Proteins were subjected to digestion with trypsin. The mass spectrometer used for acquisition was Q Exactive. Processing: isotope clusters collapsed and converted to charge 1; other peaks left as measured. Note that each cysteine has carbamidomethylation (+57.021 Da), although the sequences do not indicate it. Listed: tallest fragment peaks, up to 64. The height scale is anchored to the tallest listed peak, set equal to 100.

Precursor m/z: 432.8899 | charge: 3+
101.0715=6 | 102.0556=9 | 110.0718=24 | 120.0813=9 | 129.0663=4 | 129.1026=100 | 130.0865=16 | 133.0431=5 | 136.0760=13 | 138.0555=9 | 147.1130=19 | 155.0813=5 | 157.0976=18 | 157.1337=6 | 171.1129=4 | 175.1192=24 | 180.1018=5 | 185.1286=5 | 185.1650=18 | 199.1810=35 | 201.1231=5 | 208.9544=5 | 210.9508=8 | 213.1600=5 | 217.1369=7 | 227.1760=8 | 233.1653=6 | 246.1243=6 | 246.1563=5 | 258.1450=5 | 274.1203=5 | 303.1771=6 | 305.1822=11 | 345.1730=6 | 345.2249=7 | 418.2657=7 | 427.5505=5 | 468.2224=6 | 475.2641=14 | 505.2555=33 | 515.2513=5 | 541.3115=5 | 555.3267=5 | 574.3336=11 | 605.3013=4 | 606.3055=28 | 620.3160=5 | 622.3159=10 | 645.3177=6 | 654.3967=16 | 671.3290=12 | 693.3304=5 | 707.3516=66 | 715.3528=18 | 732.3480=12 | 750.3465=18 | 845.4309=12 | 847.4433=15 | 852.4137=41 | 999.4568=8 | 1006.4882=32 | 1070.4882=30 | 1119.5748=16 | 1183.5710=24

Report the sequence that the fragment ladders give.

Neutral precursor mass: 1295.648 Da, from m/z 432.8899 at charge 3+.

Stepping through the y ions from the C-terminus, beginning from water plus a proton (19.018):
y1 147.1130: +128.0952 = K
y3 305.1822: +158.0692 = perhaps A + S, or G + T (order unknown)
y4 418.2657: +113.0835 = L/I
y5 555.3267: +137.0610 = H
y6 715.3528: +160.0261 = C(+57.02)
y7 852.4137: +137.0609 = H
y8 999.4568: +147.0431 = M(+15.99)
y9 1070.4882: +71.0314 = A
y10 1183.5710: +113.0828 = L/I
Spacing between the final y ion and MH+: 113.08 = L/I

So far the sequence reads LLAM(ox)HCHL(158.0692 Da)K, with masses in place of the unread parts. Read L as L or I.

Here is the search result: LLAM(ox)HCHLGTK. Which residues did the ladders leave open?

158.0692: GT, 158.069 by calculation
The whole peptide comes to 1295.648 Da, against 1295.648 measured.

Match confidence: 99%
Fragment assignments: 110.07: Imm-H, 129.10: y1-H2O, 130.09: y1-NH3, 133.04: Imm-C(cam), 147.11: y1, 199.18: a2, 201.12: y4-NH3^2, 227.18: b2, 305.18: y3, 418.27: y4, 555.33: y5, 715.35: y6, 852.41: y7, 999.46: y8, 1006.49: y9-CH4SO, 1070.49: y9, 1119.57: y10-CH4SO, 1183.57: y10